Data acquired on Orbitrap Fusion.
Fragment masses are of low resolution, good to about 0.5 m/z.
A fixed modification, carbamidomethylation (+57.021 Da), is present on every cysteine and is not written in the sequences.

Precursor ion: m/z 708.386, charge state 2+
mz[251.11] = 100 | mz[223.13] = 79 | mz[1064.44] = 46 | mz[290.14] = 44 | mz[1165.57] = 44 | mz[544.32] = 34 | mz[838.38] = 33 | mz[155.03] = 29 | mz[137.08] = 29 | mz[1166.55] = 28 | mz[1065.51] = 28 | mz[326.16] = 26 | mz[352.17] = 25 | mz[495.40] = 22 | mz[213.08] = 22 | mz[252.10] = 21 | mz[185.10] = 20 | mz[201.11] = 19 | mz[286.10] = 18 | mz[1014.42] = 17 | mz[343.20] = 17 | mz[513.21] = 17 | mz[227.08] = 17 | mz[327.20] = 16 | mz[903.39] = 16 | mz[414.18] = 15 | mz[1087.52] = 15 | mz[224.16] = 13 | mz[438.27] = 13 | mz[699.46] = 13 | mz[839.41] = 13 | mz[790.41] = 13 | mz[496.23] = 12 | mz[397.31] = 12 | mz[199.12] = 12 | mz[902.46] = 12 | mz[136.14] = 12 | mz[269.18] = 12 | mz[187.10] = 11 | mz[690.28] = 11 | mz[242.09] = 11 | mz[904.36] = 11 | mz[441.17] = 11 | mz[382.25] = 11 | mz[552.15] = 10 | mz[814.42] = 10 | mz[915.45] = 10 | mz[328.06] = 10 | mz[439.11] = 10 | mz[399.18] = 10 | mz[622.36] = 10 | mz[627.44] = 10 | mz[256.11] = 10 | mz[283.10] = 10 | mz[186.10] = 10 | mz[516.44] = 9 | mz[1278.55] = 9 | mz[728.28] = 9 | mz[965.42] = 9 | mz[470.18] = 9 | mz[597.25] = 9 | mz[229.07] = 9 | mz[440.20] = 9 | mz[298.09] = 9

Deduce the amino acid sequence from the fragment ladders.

Neutral precursor mass: 1414.757 Da, from m/z 708.386 at charge 2+.

With water plus a proton (19.018) as the starting point, the y ladder from the C-terminus reads:
y 155.03: +136.01 = a gap (residues unknown)
y 256.11: +101.08 = T
y 343.20: +87.09 = S
y 414.18: +70.98 = A
y 513.21: +99.03 = V
y 838.38: +325.17 = a gap (residues unknown)
y 1064.44: +226.06 = a gap that may be E + P, or L/I + L/I (this step gives no order)
y 1165.57: +101.13 = T
y 1278.55: +112.98 = L/I
Between the last y ion and the whole peptide (MH+): 137.21 = H

b series, read from the N-terminus, starting from a proton (1.007):
b2 251.11: +250.10 = a gap that may be H + L/I, or S + Y (this step gives no order)
b3 352.17: +101.06 = T
b 790.41: +438.24 = a gap (residues unknown)
b 903.39: +112.98 = L/I

From b 790.41, y 838.38 and the neutral mass: 212.02 = a gap that may be D + P, or L/I + V (this step gives no order)

Putting the steps together: HLT[226.06][212.02]LVAST[136.01]. This is not a full sequence. Read L as L or I.

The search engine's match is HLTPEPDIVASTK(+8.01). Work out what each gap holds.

Gap 226.06 -> PE (226.095)
Gap 212.02 -> PD (212.080)
Gap 136.01 -> K(+8.01) (136.109)
The whole peptide comes to 1414.755 Da, against 1414.757 measured.

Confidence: near certain, 99%
Peak labels: 251.11 -> b2; 223.13 -> a2; 1064.44 -> y10; 1165.57 -> y11; 838.38 -> y8; 155.03 -> y1; 137.08 -> y1-H2O; 1166.55 -> y11 iso1; 1065.51 -> y10 iso1; 326.16 -> y3-NH3; 352.17 -> b3; 343.20 -> y3; 513.21 -> y5; 903.39 -> b8; 414.18 -> y4; 699.46 -> precursor-H2O(2+); 839.41 -> y8 iso1; 790.41 -> b7; 904.36 -> b8 iso1; 256.11 -> y2; 1278.55 -> y12